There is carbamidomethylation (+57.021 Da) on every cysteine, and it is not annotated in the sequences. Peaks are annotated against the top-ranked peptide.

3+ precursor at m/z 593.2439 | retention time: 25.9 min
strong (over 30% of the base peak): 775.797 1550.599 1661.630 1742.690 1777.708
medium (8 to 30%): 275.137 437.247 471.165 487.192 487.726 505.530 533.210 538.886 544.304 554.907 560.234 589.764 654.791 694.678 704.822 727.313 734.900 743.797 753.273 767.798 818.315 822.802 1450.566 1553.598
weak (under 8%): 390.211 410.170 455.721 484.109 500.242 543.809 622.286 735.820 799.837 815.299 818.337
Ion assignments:
455.721	y7-CH4SO++
471.165	b3
487.726	y7++
589.764	y9++
775.797	y11++
818.337	y6
1550.599	y11
1661.630	y12-NH3
Potential peptides:
  VQY[Phospho]EGFRPGM[Oxidation]Y[Phospho]VR 0.90
Molecular formula: C73H110N20O26P2S
Calculated mass: 1776.7096 Da
Bonds covered: 5 of 12
Protein match: Ribosome biogenesis protein BMS1 homolog (BMS1, Q14692)
Location: 875-887
Neutral mass: 1776.710 Da
Residues whose order the peaks leave open: V1-Q2, G5-F6, P8-R13

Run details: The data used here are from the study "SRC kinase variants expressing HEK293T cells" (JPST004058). Taxon: Homo sapiens. The sample: strain: HEK293T; material: cell lysate; extract: TiO2 phosphopeptide enrichment. The proteins underwent trypsin digestion.